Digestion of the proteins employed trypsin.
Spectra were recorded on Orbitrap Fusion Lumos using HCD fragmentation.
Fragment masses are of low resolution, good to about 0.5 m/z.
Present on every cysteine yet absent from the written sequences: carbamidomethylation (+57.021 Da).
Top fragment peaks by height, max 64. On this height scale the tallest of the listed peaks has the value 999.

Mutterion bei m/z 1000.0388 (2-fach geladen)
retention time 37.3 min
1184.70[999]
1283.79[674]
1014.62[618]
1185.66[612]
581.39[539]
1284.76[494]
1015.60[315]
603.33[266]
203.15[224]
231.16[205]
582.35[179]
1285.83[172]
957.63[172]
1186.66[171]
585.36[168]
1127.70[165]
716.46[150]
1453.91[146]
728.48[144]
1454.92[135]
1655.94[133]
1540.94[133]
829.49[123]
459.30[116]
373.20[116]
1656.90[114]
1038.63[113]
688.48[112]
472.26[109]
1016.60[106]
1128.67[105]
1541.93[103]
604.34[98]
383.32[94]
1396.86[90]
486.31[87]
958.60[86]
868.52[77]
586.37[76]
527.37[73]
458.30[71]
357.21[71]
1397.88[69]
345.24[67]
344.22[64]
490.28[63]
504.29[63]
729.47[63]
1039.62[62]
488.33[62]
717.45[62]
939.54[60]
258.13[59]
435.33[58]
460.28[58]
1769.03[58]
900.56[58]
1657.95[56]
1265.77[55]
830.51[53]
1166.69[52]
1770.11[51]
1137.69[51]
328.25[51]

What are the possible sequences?
  MVLDSGIVGLGGATFPTHVK, probability 99%

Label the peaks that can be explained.
y3 383.32
y5 581.39
y6 728.48
y7 829.49
y8 900.56
y9 957.63
y10 1014.62
y11 1127.70
y12 1184.70
y13 1283.79
y14 1396.86
y15 1453.91
y16 1540.94
y17 1655.94
y18 1769.03
b2 231.16
b3 344.22
b4 459.30
b6 603.33
b7 716.46
y9-H2O 939.54
y12-H2O 1166.69
y13-H2O 1265.77
b6-H2O 585.36
a2 203.15
a7 688.48
y5 isotope 582.35
b6 isotope 604.34
b7 isotope 717.45
y6 isotope 729.47
y7 isotope 830.51
y9 isotope 958.60
y10 isotope 1015.60
y11 isotope 1128.67
y12 isotope 1185.66
y13 isotope 1284.76
y14 isotope 1397.88
y15 isotope 1454.92
y16 isotope 1541.93
y17 isotope 1656.90
y18 isotope 1770.11